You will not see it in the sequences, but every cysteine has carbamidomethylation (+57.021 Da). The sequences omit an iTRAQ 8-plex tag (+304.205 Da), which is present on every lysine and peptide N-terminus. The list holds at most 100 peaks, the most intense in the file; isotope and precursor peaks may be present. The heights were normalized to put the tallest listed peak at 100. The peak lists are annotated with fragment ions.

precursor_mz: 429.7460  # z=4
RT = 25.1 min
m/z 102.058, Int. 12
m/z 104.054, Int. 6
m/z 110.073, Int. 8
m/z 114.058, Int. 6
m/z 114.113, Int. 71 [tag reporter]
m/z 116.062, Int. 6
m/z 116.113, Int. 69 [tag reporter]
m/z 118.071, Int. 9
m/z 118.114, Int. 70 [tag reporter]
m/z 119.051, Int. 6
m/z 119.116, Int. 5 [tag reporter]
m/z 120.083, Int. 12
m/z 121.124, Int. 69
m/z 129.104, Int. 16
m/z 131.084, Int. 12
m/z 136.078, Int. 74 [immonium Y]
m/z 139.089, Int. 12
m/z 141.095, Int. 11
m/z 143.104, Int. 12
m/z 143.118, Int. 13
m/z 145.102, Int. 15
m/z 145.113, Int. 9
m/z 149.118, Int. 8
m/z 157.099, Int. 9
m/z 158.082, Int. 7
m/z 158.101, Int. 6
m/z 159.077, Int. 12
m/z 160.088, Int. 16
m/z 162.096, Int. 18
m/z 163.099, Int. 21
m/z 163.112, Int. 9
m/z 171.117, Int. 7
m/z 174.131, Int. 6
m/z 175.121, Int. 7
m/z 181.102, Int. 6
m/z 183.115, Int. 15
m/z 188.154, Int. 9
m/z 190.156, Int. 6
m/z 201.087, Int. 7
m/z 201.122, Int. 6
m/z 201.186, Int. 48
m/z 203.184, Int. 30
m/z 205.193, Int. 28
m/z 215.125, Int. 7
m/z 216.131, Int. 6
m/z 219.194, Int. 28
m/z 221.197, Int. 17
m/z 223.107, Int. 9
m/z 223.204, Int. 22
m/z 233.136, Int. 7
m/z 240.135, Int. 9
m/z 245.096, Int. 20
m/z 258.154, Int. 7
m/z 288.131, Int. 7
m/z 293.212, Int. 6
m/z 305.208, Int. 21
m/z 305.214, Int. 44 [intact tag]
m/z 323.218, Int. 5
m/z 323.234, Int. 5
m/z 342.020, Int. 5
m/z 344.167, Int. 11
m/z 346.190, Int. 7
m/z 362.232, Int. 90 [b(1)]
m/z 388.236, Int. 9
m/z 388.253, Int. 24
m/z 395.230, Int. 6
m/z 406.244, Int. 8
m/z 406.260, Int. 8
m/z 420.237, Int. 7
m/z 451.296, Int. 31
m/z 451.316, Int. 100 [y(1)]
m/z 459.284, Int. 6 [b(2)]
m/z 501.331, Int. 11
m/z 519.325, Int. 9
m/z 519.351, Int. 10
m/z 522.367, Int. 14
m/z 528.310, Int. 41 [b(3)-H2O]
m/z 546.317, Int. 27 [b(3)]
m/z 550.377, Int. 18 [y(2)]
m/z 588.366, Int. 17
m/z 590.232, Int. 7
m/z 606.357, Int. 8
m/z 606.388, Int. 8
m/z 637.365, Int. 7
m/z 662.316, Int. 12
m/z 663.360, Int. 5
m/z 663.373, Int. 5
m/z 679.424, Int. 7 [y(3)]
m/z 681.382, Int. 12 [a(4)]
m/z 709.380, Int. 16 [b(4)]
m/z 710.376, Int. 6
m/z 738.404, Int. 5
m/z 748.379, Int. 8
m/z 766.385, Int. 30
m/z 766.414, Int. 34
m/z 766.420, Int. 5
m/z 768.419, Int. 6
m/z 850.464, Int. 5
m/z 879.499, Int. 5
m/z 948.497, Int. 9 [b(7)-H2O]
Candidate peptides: {"GPSYGLSAEVK": 0.99}
Modified residues: only the fixed ones | Formula: C63[13C]14H126N18[15N]2O23 | Theoretical neutral mass: 1714.9715 Da | Mass error: -9.7 ppm | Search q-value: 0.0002 | Observed mass: 1714.955 Da

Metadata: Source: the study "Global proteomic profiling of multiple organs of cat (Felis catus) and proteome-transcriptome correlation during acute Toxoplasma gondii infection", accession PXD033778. The sample derives from Felis catus. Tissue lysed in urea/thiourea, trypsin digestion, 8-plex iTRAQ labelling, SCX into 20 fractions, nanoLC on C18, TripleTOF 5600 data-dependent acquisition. Sample conditions: time: 7 days post-infection. Digestion: trypsin. Instrument: TripleTOF 5600.